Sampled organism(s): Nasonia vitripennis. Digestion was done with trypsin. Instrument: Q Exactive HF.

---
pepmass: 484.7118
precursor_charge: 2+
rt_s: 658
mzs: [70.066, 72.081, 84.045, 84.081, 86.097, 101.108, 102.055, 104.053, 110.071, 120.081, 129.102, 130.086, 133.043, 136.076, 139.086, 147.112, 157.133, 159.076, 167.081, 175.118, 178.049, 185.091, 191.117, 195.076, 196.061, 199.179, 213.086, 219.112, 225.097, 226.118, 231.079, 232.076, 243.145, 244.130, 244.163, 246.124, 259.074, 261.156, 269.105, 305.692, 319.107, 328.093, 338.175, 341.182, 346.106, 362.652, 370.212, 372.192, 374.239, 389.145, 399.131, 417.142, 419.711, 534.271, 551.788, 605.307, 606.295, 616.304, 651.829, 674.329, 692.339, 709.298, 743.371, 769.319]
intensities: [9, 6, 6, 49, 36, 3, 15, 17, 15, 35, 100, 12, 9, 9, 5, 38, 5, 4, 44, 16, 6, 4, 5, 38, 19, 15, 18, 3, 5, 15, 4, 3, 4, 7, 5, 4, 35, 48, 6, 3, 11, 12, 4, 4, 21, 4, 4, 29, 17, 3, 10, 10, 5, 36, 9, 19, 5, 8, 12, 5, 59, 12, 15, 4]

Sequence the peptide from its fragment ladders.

At charge 2+, a precursor m/z of 484.7118 gives a neutral mass of 967.409 Da.

y series, read from the C-terminus, starting from water plus a proton (19.018):
y1 147.112: +128.094 = K
y2 261.156: +114.044 = N
y3 374.239: +113.083 = L/I
y4 534.271: +160.032 = C(+57.02)
y5 605.307: +71.036 = A
y6 692.339: +87.032 = S
Last y ion to whole peptide (MH+): 276.08 = a gap (could be E + M(+15.99), in either order)

Putting the steps together: {276.08}SAC(cam)LNK. This is not a full sequence. Any L could be I.

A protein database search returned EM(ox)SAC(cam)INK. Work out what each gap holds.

276.08: EM(ox), 276.078 by calculation
Its calculated mass is 967.410 Da, and the precursor gives 967.409.

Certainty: 99%
Explained peaks: 84.045 is immonium E-H2O, 84.081 is immonium K-NH3, 86.097 is immonium L/I, 101.108 is immonium K, 102.055 is a1, 104.053 is immonium M, 129.102 is y1-H2O, 130.086 is y1-NH3, 133.043 is immonium C(cam), 147.112 is y1, 213.086 is b2-CH4SO, 243.145 is y2-H2O, 244.130 is y2-NH3, 259.074 is b2-H2O, 261.156 is y2, 319.107 is internal-SAC(cam), 346.106 is b3-H2O, 374.239 is y3, 417.142 is b4-H2O, 534.271 is y4, 605.307 is y5, 674.329 is y6-H2O, 692.339 is y6